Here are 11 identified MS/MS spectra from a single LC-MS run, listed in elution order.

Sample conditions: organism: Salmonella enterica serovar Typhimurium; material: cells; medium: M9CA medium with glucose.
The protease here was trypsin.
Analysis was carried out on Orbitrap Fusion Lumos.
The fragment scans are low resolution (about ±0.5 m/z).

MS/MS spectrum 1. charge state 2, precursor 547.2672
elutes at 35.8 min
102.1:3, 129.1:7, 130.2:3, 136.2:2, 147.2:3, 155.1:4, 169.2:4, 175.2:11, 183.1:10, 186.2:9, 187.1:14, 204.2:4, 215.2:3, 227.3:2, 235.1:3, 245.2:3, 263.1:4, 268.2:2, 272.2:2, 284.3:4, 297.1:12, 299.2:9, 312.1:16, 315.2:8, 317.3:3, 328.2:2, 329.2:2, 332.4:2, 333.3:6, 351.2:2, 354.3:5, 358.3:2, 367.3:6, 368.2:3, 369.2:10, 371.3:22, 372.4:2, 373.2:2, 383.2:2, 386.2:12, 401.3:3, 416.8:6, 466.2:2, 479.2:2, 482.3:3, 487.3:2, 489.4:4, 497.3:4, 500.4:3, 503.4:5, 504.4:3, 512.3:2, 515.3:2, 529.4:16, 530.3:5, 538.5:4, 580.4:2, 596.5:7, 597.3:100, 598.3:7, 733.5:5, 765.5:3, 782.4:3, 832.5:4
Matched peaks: 597.3 [y5], 371.3 [y3], 312.1 [b3], 175.2 [y1], 183.1 [b2], 369.2 [b4], 299.2 [y5^2], 598.3 [y5 iso1], 155.1 [a2], 497.3 [b5], 782.4 [y7], 482.3 [y4-H2O], 500.4 [y4], 765.5 [y7-NH3], 372.4 [y3 iso1], 351.2 [b4-H2O], 479.2 [b5-H2O]
Proposed peptides: {"[Gln->pyro-Glu]-QAEGQPEPVR": "very strong"}
Residues whose order the peaks leave open: Q1-A2, P8-V9

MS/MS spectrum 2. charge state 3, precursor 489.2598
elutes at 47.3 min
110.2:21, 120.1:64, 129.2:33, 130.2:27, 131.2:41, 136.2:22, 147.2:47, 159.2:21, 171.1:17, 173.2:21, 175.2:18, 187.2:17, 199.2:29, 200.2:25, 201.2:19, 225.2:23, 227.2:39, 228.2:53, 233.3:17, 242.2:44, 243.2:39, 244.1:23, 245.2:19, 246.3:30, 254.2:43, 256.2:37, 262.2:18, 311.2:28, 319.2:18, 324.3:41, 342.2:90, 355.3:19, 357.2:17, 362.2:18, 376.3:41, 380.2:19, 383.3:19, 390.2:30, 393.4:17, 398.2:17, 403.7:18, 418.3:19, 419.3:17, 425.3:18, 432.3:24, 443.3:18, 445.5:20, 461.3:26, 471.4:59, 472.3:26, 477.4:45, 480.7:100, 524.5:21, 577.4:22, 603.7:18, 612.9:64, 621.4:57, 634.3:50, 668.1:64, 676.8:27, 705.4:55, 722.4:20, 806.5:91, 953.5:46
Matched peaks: 806.5 [y7], 120.1 [imm F], 612.9 [y11^2], 705.4 [y6], 634.3 [y5], 147.2 [y1], 953.5 [y8], 477.4 [y8^2], 242.2 [b2], 129.2 [y1-H2O], 676.8 [y12^2], 432.3 [y3], 225.2 [b2-NH3], 577.4 [y10^2], 383.3 [b4-NH3], 403.7 [y7^2]
Proposed peptides: {"IQASLFTASDREK": "very strong"}
Residues whose order the peaks leave open: S4-L5, S9-D10, R11-E12

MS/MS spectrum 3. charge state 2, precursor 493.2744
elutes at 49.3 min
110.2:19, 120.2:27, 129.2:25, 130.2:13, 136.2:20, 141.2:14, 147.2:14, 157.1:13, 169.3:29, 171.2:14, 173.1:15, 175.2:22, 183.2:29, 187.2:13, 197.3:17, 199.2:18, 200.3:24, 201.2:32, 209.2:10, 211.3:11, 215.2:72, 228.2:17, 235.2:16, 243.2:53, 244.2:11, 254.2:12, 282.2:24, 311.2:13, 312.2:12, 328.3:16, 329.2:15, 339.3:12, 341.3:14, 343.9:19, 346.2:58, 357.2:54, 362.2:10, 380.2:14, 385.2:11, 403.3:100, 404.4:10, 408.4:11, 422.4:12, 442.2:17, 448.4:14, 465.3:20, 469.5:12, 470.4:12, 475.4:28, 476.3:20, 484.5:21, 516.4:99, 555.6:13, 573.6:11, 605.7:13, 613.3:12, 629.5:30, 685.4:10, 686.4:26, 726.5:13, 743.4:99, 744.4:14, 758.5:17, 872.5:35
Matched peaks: 403.3 [y4], 743.4 [y7], 516.4 [y5], 215.2 [a2], 346.2 [y3], 357.2 [b3], 243.2 [b2], 872.5 [y8], 629.5 [y6], 175.2 [y1], 484.5 [precursor-H2O^2], 744.4 [y7 iso1], 726.5 [a7 or y7-NH3], 157.1 [y1-H2O], 339.3 [b3-H2O], 470.4 [b4], 404.4 [y4 iso1]
Proposed peptides: {"LENLLGNGR": "very strong"}
Residues whose order the peaks leave open: N7-G8

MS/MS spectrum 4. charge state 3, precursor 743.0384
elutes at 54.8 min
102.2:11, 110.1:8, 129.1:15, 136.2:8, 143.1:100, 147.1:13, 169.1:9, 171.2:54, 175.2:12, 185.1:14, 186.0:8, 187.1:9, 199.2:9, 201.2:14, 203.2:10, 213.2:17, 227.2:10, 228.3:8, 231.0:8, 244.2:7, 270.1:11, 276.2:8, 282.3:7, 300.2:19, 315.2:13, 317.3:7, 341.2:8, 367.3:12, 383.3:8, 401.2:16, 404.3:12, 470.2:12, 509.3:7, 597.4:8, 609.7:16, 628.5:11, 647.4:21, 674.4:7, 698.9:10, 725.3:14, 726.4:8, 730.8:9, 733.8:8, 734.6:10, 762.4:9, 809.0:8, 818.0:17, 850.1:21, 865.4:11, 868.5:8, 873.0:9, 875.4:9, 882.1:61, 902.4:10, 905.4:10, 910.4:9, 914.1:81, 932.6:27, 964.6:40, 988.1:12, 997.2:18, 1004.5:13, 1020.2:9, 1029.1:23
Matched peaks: 143.1 [a2], 914.1 [y15^2], 171.2 [b2], 964.6 [y16^2], 1029.1 [y17^2], 647.4 [y5], 300.2 [b3], 401.2 [b4], 129.1 [y1-H2O], 1004.5 [y8], 147.1 [y1], 404.3 [y3], 865.4 [y14^2], 730.8 [y12^2], 762.4 [y6], 875.4 [y7], 809.0 [y13^2], 282.3 [b3-H2O]
Proposed peptides: {"GLETPLRPPM[Oxidation]DELDNETRK": "very strong"}
Residues whose order the peaks leave open: G1-L2, P8-D11, N15-E16, T17-R18

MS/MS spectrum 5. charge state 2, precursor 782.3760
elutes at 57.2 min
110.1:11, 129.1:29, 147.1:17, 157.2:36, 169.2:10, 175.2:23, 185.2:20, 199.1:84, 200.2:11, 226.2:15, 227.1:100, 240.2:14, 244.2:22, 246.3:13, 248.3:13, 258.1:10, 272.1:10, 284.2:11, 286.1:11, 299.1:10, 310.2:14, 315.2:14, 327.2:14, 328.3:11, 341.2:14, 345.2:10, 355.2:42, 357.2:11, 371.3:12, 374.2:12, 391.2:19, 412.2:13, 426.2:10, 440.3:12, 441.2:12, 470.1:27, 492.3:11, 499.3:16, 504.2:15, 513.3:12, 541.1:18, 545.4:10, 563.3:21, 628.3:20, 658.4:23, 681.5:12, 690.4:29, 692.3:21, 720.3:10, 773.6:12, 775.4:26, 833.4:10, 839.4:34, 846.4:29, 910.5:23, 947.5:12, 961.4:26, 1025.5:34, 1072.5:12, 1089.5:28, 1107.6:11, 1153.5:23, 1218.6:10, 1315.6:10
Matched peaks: 157.2 [a2], 1025.5 [y9], 839.4 [y7], 690.4 [y12^2], 1153.5 [y10], 910.5 [y8], 175.2 [y1], 692.3 [y6], 563.3 [y5], 185.2 [b2], 327.2 [y3-H2O], 246.3 [y2], 513.3 [y9^2], 773.6 [precursor-H2O^2], 1072.5 [b10], 492.3 [y4], 345.2 [y3]
Proposed peptides: {"AIPEQDAFEAM[Oxidation]VAR": "very strong"}
Residues whose order the peaks leave open: A1-I2, P3-E4

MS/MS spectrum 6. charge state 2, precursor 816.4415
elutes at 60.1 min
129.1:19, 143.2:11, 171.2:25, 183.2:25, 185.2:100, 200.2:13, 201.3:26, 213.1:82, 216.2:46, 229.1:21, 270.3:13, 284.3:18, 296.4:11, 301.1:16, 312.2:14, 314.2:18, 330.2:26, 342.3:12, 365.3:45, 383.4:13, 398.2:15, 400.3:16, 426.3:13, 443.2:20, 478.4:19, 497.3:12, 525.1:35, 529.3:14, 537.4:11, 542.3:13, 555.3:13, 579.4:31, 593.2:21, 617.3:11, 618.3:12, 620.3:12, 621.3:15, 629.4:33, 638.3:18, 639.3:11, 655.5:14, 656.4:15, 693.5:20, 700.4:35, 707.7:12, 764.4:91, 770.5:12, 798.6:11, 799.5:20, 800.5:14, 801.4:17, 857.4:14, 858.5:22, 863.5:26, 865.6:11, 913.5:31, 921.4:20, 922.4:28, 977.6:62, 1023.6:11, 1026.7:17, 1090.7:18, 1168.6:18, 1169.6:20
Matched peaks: 185.2 [a2], 764.4 [y7], 213.1 [b2], 977.6 [y9], 365.3 [y3], 579.4 [y5], 863.5 [y8], 693.5 [y6], 478.4 [y4], 129.1 [y1-H2O], 314.2 [b3], 1090.7 [y10], 638.3 [b6-NH3], 400.3 [a4], 655.5 [b6], 200.2 [y2-H2O], 542.3 [b5]
Proposed peptides: {"IVTNNLNVANTLM[Oxidation]AK": "very strong"}
Residues whose order the peaks leave open: I1-V2, M13-K15

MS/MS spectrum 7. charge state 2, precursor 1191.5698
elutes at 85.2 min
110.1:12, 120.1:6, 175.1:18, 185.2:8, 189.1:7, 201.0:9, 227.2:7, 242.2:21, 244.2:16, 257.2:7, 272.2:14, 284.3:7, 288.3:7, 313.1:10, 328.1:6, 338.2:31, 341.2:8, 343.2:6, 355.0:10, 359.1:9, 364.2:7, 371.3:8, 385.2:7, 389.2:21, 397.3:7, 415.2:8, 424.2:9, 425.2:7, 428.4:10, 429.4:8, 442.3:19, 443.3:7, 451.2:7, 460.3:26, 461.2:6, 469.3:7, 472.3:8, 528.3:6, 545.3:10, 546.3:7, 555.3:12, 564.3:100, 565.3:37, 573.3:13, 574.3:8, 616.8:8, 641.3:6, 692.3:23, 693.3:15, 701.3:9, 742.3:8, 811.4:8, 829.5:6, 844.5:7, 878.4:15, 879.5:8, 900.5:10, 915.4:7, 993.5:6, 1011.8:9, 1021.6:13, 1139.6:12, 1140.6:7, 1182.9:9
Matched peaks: 564.3 [y4], 565.3 [y4 iso1], 338.2 [y2], 460.3 [b5], 692.3 [y5], 389.2 [b4], 242.2 [b3-H2O], 442.3 [b5-H2O], 175.1 [y1], 878.4 [y6], 573.3 [b6], 1139.6 [y8], 555.3 [b6-H2O], 545.3 [a6], 900.5 [b9], 701.3 [b7], 1182.9 [precursor-H2O^2], 879.5 [y6 iso1], 811.4 [b8-H2O], 1140.6 [y8 iso1], 189.1 [b2], 443.3 [b5-H2O iso1], 120.1 [imm F], 829.5 [b8], 461.2 [b5 iso1]
Proposed peptides: {"TSAEALQQAIDDNFWKPEYR": "very strong"}
Residues whose order the peaks leave open: T1-S2, A3-E4, I10-D12, N13-F14, P17-E18

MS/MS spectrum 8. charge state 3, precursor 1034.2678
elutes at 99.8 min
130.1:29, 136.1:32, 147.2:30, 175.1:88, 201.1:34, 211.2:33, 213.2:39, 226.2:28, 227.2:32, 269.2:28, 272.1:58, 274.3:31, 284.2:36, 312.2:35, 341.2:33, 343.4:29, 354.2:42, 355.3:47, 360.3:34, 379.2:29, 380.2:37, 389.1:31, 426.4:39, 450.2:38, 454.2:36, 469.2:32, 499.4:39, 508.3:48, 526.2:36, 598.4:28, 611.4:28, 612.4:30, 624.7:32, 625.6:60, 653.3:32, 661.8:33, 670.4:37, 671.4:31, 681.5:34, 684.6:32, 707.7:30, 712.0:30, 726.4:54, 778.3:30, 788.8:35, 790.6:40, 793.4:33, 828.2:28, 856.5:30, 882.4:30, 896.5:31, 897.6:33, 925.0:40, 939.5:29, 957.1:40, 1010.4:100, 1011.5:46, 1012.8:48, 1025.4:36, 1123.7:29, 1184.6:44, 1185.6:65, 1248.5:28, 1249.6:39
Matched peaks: 625.6 [b7], 726.4 [y7], 426.4 [b5], 213.2 [b2], 147.2 [y1], 130.1 [y1-NH3], 226.2 [y2-H2O]
Proposed peptides: {"IVGVGQAGKPTVDVIGWRLDDVVALIKGPK": "strong"}
Residues whose order the peaks leave open: I1-V2, G3-G5, Q6-A7, G8-V23, A24-P29

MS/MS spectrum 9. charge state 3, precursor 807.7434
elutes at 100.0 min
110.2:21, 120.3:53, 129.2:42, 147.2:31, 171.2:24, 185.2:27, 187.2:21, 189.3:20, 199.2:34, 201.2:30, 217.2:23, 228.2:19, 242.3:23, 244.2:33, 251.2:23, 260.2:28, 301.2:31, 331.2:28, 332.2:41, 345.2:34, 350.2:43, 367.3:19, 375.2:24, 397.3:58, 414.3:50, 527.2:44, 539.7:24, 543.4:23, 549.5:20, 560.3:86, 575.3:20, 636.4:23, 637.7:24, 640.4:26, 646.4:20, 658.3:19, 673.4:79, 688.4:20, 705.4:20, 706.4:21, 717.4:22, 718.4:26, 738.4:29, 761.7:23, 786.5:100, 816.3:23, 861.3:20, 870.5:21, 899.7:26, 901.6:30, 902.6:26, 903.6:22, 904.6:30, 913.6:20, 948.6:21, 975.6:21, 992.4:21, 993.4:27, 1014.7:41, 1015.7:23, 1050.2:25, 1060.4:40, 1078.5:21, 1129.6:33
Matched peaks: 786.5 [y6], 560.3 [y4], 673.4 [y5], 397.3 [y3], 120.3 [imm F], 129.2 [y1-H2O], 1014.7 [y8], 1060.4 [b10-H2O], 1129.6 [y9], 147.2 [y1], 260.2 [y2], 899.7 [y7], 539.7 [b10^2], 242.3 [y2-H2O], 1015.7 [y8 iso1], 816.3 [b8-H2O], 217.2 [b2], 110.2 [imm H], 1078.5 [b10], 575.3 [b6-H2O]
Proposed peptides: {"ESGFDGKLEDLTDDILIYHLK": "very strong"}
Residues whose order the peaks leave open: E1-S2, G3-D10, L11-T12

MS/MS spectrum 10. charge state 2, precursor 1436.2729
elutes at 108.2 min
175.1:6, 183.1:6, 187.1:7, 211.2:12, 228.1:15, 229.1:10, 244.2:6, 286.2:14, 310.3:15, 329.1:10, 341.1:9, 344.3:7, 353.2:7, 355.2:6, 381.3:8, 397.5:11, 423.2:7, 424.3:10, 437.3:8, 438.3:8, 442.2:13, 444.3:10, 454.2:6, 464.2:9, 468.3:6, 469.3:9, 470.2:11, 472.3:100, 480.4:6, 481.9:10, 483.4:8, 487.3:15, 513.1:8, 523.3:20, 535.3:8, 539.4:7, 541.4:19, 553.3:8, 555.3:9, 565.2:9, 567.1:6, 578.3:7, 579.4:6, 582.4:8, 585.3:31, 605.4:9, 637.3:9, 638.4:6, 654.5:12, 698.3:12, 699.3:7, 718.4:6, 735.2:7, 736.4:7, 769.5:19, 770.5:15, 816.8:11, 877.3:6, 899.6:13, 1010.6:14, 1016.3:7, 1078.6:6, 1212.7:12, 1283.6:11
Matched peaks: 472.3 [y4], 585.3 [y5], 523.3 [b6-H2O], 541.4 [b6], 769.5 [y7], 1010.6 [y9], 442.2 [b5], 698.3 [y6], 654.5 [b7], 1212.7 [y11], 1283.6 [y12], 424.3 [b5-H2O], 329.1 [b4], 699.3 [y6 iso1], 454.2 [y4-H2O], 175.1 [y1]
Proposed peptides: {"SGSPLVIGLGM[Oxidation]GENFIASDQLALLPVTR": "strong"}
Residues whose order the peaks leave open: S1-P4, G8-I16, S18-D19, Q20-L21, P25-T27

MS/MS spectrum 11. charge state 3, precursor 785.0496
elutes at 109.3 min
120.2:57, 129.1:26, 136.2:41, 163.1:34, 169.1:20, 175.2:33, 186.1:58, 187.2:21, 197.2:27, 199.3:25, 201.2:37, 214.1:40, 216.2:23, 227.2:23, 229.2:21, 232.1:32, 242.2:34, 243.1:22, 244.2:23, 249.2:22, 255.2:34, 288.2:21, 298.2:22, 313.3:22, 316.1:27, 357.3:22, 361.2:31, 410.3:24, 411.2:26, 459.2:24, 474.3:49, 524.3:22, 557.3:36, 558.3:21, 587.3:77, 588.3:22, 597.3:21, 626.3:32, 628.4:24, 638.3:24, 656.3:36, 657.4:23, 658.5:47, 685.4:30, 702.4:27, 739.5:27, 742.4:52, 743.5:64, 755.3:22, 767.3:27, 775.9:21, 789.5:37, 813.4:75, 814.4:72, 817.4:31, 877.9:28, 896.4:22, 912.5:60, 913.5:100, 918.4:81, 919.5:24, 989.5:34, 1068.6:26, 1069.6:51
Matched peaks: 918.4 [y8], 587.3 [y5], 120.2 [imm F], 1069.6 [y19^2], 474.3 [y4], 658.5 [y6], 136.2 [imm Y], 214.1 [y2-H2O], 789.5 [y7], 989.5 [y9], 175.2 [y1], 626.3 [b6 or y11^2], 232.1 [y2], 361.2 [y3], 739.5 [b7], 919.5 [y8 iso1], 216.2 [b2], 588.3 [y5 iso1], 313.3 [b3]
Proposed peptides: {"TNPAELLYAEDFAEMALIEGR": "very strong"}
Residues whose order the peaks leave open: T1-N2, A4-L7, Y8-F12